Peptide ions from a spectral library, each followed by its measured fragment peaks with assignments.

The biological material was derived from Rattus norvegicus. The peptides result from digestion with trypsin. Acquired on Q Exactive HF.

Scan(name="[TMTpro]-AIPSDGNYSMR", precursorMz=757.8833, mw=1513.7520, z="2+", masses=[110.0711, 136.0756, 138.0549, 158.0923, 175.1188, 204.0865, 230.1700, 232.1768, 233.1801, 246.1558, 289.1328, 292.1876, 305.2143, 323.2248, 348.2564, 376.1648, 376.2514, 393.1911, 420.2411, 451.3197, 461.3405, 471.1831, 489.3355, 538.3517, 548.3723, 556.2551, 557.2996, 564.4037, 609.3888, 634.2473, 653.2709, 693.4465, 727.3186, 788.4467, 792.5148, 959.5116, 1006.3847, 1009.4039, 1026.4303, 1077.4229, 1122.5739, 1140.5171, 1211.5547, 1283.5880, 1286.5988, 1291.6954, 1294.5939, 1294.7101, 1320.5875, 1337.6031, 1340.6125, 1354.6232, 1358.6354, 1384.6259, 1409.6519, 1451.8342, 1471.7181, 1480.6873, 1497.7415, 1515.7579, 1568.7833, 1639.8199, 1867.9292, 2112.0652], heights=[39, 45, 57, 23, 105, 53, 53, 25, 40, 28, 19, 20, 60, 47, 62, 24, 261, 19, 32, 73, 44, 23, 230, 34, 17, 20, 19, 27, 29, 21, 21, 39, 634, 72, 24, 53, 43, 73, 398, 60, 21, 97, 30, 56, 39, 22, 34, 33, 35, 142, 128, 632, 1000, 98, 45, 59, 17, 54, 55, 823, 40, 50, 23, 56], annotation=["", "Imm-Y", "", "y(1)-NH3", "y(1)", "", "", "", "", "", "y(2)-NH3", "", "cleaved tag", "", "a(1)", "y(3)-NH3", "b(1)", "y(3)", "", "", "a(2)", "int. PSDGN", "b(2)", "", "", "y(4)", "", "", "", "int. PSDGNY", "y(5)-NH3", "", "y(6)", "b(5)", "", "b(7)", "", "y(9)-NH3", "y(9)", "", "b(8)", "", "", "", "", "", "", "", "", "", "", "", "", "", "", "", "", "", "", "", "", "", "", ""])
Match probability: 0.99

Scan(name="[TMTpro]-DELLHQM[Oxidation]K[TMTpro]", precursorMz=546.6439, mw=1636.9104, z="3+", masses=[110.0712, 120.0807, 155.0927, 175.1189, 195.0763, 227.1026, 230.1702, 232.1770, 233.1802, 251.1494, 266.1246, 276.2161, 305.2144, 323.2249, 348.2566, 388.2878, 390.3036, 406.2631, 418.2984, 420.2413, 434.2567, 451.3198, 508.3412, 519.3457, 520.7878, 521.2890, 534.3568, 549.2836, 568.3159, 596.3105, 598.3562, 606.3779, 634.3726, 637.3840, 645.3887, 662.3676, 662.4156, 708.4042, 726.4162, 735.4205, 738.4335, 747.4574, 764.4367, 775.4521, 799.4747, 849.4638, 863.4714, 884.5158, 912.5076, 929.5372, 1012.5732, 1092.6709, 1234.6158, 1253.6462, 1261.6753, 1396.7570, 1399.7686, 1413.7822, 1417.7961, 1463.7725, 1477.7747, 1481.7927, 1573.9188, 1637.9193], heights=[1000, 31, 54, 61, 31, 38, 108, 36, 76, 33, 58, 34, 176, 261, 57, 78, 43, 37, 147, 117, 411, 280, 87, 127, 46, 89, 274, 290, 36, 33, 91, 30, 94, 31, 114, 588, 198, 33, 59, 32, 43, 121, 43, 710, 167, 32, 97, 78, 153, 78, 35, 241, 36, 81, 74, 55, 74, 205, 131, 51, 57, 82, 67, 55], annotation=["Imm-H", "", "", "", "", "", "", "", "", "int. LH", "int. HQ", "", "cleaved tag", "", "", "", "", "", "", "b(1)", "", "y(1)", "", "", "b(6)++", "a(2)", "y(2)-CH4SO", "b(2)", "", "", "y(2)", "", "a(3)", "", "", "b(3)", "y(3)-CH4SO", "y(3)-H2O", "y(3)", "", "", "a(4)", "", "b(4)", "y(4)-CH4SO", "", "y(4)", "a(5)", "b(5)", "", "", "", "", "", "", "", "", "", "", "", "", "", "", "precursor"])
Match probability: 0.99

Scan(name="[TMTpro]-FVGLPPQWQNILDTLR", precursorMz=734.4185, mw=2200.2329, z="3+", masses=[115.0865, 120.0807, 159.0916, 170.0599, 175.1188, 187.1439, 195.1127, 212.1392, 226.1185, 288.2029, 295.1764, 298.1184, 305.1607, 305.2143, 315.1452, 323.1714, 348.2567, 389.2506, 424.2878, 451.3195, 452.2826, 481.2557, 504.2776, 509.2505, 522.3554, 551.3511, 607.3690, 608.3726, 617.3618, 637.3095, 693.4619, 720.3386, 720.4543, 721.4568, 730.4439, 751.3520, 799.4268, 827.4620, 844.4882, 864.4368, 930.4665, 935.4244, 954.5368, 955.5211, 972.5473, 1043.6210, 1049.5415, 1064.4661, 1077.5355, 1092.5472, 1141.6003, 1158.6263, 1268.6735, 1269.6598, 1286.6855, 1323.6023, 1348.6987, 1366.7122, 1383.7382, 1426.6478, 1454.6418, 1463.7665, 1480.7900, 1525.6788], heights=[35, 60, 154, 26, 125, 22, 36, 68, 111, 25, 31, 36, 23, 37, 30, 156, 28, 193, 60, 71, 166, 41, 81, 37, 62, 127, 44, 820, 171, 52, 331, 57, 49, 1000, 100, 42, 71, 38, 301, 26, 53, 47, 29, 94, 225, 59, 42, 51, 53, 41, 24, 410, 44, 81, 114, 395, 39, 73, 446, 28, 104, 39, 481, 155], annotation=["", "Imm-F", "Imm-W", "", "y(1)", "", "int. PP", "", "int. PQ", "y(2)", "", "", "", "cleaved tag", "int. QW", "int. PPQ", "", "y(3)", "a(1)", "", "b(1)", "", "y(4)", "int. PPQW", "", "b(2)", "", "b(3)", "y(5)", "int. PPQWQ", "a(4)", "", "", "b(4)", "y(6)", "int. PPQWQN", "", "y(7)-NH3", "y(7)", "", "", "", "y(8)-H2O", "y(8)-NH3", "y(8)", "b(7)", "", "", "", "", "y(9)-NH3", "y(9)", "y(10)-H2O", "y(10)-NH3", "y(10)", "", "", "y(11)-NH3", "y(11)", "", "", "y(12)-NH3", "y(12)", ""])
Match probability: 0.99